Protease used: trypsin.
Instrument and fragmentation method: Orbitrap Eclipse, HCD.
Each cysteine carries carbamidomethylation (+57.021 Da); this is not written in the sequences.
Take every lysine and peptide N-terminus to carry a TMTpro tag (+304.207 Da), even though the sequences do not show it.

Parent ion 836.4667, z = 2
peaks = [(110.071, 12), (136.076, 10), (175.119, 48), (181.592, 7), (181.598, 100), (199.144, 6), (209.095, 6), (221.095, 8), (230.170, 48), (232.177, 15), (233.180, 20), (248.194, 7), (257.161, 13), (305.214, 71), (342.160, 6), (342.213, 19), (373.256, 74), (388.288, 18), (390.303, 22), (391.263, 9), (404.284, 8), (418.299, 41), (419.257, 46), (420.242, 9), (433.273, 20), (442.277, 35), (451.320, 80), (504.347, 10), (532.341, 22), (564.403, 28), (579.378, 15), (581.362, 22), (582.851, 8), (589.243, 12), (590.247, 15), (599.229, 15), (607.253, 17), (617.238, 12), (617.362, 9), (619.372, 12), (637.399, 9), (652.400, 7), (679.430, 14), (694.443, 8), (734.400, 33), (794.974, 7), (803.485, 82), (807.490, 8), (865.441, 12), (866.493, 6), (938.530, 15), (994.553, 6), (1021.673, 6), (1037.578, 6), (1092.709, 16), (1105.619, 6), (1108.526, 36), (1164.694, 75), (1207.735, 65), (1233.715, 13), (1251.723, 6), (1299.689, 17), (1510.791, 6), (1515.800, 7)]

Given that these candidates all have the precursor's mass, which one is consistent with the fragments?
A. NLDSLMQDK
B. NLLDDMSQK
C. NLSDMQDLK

C, namely NLSDMQDLK.

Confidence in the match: secure
Assigned peaks: y1 = 451.320 | y2 = 564.403 | y3 = 679.430 | y4 = 807.490 | y5 = 938.530 | b1 = 419.257 | b2 = 532.341 | b3 = 619.372 | b4 = 734.400 | b5 = 865.441 | b7 = 1108.526 | a1 = 391.263 | a2 = 504.347 | tag ion = 305.214